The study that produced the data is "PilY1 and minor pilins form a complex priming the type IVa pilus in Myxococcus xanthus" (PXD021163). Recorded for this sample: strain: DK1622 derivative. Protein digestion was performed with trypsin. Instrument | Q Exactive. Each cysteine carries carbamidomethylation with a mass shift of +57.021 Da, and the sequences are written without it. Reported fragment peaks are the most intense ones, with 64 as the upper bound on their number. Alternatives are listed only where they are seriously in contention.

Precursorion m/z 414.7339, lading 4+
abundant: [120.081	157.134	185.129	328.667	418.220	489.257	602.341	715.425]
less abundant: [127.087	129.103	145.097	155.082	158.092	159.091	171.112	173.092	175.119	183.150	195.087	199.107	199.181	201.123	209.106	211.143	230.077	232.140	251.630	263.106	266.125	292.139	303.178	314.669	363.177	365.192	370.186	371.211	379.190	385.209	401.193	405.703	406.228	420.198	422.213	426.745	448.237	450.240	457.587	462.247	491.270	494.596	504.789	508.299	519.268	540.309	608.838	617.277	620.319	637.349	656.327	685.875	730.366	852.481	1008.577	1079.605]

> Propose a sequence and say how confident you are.
LATPGHAGVHLLAWGR (99%)

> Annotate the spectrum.
* 127.09 = int PG-CO
* 145.10 = int AT-CO
* 155.08 = int PG
* 157.13 = a2
* 158.09 = y1-NH3
* 159.09 = imm. W
* 171.11 = int TP-CO
* 173.09 = int AT
* 175.12 = y1
* 185.13 = b2
* 195.09 = int GH
* 199.11 = int TP
* 232.14 = y2
* 266.13 = int GHA
* 292.14 = int PGH
* 363.18 = int PGHA
* 365.19 = int HAGV
* 401.19 = y3-NH3
* 406.23 = y11+++
* 418.22 = y3
* 420.20 = int PGHAG
* 426.75 = y7++
* 457.59 = y13+++
* 462.25 = b10-H2O++
* 489.26 = y4
* 491.27 = y14+++
* 504.79 = y9++
* 519.27 = int PGHAGV
* 540.31 = y10++
* 602.34 = y5
* 608.84 = y11++
* 637.35 = y12++
* 685.88 = y13++
* 715.43 = y6
* 852.48 = y7
* 1008.58 = y9
* 1079.61 = y10